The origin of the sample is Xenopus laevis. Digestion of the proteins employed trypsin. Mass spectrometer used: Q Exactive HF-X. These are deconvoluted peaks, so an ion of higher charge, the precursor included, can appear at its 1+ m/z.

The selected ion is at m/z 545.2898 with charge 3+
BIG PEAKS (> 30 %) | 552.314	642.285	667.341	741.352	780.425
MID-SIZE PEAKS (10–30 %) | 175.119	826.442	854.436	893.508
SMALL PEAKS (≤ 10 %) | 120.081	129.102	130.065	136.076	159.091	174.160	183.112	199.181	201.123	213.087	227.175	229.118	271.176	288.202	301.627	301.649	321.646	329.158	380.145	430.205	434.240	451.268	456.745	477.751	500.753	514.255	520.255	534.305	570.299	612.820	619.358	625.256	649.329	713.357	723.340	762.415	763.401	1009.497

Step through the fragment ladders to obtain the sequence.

For precursor m/z 545.2898 and charge 3+: neutral mass 1632.848 Da.

Stepping through the y ions from the C-terminus, beginning from water plus a proton (19.018):
y1 175.119: +156.101 = R
y2 288.202: +113.083 = L/I
y3 451.268: +163.066 = Y
y4 552.314: +101.046 = T
y5 667.341: +115.027 = D
y6 780.425: +113.084 = L/I
y7 893.508: +113.083 = L/I
Step from the final y ion to the whole peptide (MH+): 740.35 = residues left unassigned

b-ion ladder, read starting at the N-terminus, from a single proton (1.007):
b? 329.158: +328.151 = residues left unassigned
b? 430.205: +101.047 = T
b? 642.285: +212.080 = perhaps D + P (order unknown)
b? 741.352: +99.067 = V
b? 854.436: +113.084 = L/I

Result: [328.151 Da]T[212.080 Da]VLLDTYLR, incomplete where a mass is shown. L is written for L/I.

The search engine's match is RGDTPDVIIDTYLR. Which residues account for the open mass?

328.151 = RGD (calculated 328.150)
212.080 = PD (calculated 212.080)
The peptide's calculated mass is 1632.847 Da.

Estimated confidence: 99%
Labelled peaks: 175.119 y1+; 288.202 y2+; 451.268 y3+; 552.314 y4+; 667.341 y5+; 780.425 y6+; 893.508 y7+; 329.158 b3+; 430.205 b4+; 642.285 b6+; 321.646 b6++; 741.352 b7+; 854.436 b8+; 271.176 y2-NH3+; 434.240 y3-NH3+; 534.305 y4-H2O+; 649.329 y5-H2O+; 762.415 y6-H2O+; 763.401 y6-NH3+; 625.256 b6-NH3+; 723.340 b7-H2O+; 713.357 a7+; 826.442 a8+; 199.181 II-CO internal; 201.123 ID-CO internal; 213.087 PD internal; 227.175 II internal; 229.118 ID internal; 380.145 DTY internal; 136.076 imm Y